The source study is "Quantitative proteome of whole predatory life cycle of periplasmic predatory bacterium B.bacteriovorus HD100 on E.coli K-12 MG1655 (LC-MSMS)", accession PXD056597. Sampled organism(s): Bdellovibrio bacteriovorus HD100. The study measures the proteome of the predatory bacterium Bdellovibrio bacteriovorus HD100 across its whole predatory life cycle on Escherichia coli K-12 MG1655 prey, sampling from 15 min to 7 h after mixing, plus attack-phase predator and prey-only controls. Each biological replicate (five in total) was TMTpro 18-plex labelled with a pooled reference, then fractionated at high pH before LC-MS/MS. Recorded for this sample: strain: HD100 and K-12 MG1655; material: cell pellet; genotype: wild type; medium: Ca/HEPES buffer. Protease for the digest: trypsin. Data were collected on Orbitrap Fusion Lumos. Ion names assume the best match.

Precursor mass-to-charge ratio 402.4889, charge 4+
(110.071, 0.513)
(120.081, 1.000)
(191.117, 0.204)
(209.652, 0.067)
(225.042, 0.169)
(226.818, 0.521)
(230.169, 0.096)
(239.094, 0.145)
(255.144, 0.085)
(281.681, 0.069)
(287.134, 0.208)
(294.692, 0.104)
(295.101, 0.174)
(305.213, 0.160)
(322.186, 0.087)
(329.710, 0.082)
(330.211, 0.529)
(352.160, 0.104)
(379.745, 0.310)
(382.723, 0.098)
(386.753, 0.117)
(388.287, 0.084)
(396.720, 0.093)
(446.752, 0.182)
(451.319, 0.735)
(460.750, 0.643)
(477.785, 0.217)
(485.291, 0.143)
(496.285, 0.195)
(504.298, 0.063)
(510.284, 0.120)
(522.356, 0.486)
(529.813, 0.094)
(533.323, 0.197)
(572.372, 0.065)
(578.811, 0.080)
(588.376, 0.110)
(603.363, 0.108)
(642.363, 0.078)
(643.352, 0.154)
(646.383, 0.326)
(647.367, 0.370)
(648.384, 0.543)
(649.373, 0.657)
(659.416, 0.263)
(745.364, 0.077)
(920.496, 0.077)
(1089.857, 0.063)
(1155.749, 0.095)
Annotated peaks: y1 +K(tmtpro) at 451.319; y2 +H at 588.376; y2++ at 294.692; b4++ at 396.720; b5 +Q at 920.496; b5++ at 460.750; b6++ +V at 510.284; b7++ +H at 578.811; imm(H) at 110.071; whole tag at 305.213
Candidate: (tmtpro)-REMAQVHK(tmtpro), 0.95
Modified residues: a TMTpro tag on the N-terminus and a TMTpro tag on K8
Molecular formula: C57[13C]14H121N17[15N]4O18S
Error: -0.3 ppm
Explained intensity: 24%
Cleavages seen: 4 of 7
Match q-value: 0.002
Protein: Recombinase (Bd2271, Q6MKV6)
Organism: Bdellovibrio bacteriovorus
Measured neutral mass: 1605.926 Da
Order not shown by the fragments: R1-A4